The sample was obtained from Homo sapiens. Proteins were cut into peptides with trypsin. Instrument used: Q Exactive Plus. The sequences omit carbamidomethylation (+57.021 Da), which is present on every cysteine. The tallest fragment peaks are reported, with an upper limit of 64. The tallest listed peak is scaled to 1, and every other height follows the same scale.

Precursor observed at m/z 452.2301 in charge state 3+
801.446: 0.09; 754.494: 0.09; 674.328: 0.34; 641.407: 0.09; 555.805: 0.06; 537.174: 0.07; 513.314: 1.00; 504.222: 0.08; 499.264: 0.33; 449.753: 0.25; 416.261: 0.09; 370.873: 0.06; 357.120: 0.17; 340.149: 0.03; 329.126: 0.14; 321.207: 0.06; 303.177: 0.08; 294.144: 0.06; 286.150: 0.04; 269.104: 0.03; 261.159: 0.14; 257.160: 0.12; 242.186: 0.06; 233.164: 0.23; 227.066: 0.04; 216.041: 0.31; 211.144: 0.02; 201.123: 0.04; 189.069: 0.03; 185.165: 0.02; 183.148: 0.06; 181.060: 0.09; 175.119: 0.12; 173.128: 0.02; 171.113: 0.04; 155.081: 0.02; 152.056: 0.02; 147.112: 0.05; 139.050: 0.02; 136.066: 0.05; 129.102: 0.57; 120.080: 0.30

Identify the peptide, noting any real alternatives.
EDLY[Phospho]LKPIQR
Reliability: 99%
Runners-up: nothing close

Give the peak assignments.
* 175.119 = y1
* 303.177 = y2
* 416.261 = y3
* 513.314 = y4
* 257.160 = y4^2
* 641.407 = y5
* 321.207 = y5^2
* 754.494 = y6
* 499.264 = y7^2
* 555.805 = y8^2
* 370.873 = y8^3
* 286.150 = y2-NH3
* 227.066 = b2-H2O
* 340.149 = b3-H2O
* 216.041 = imm. Y(ph)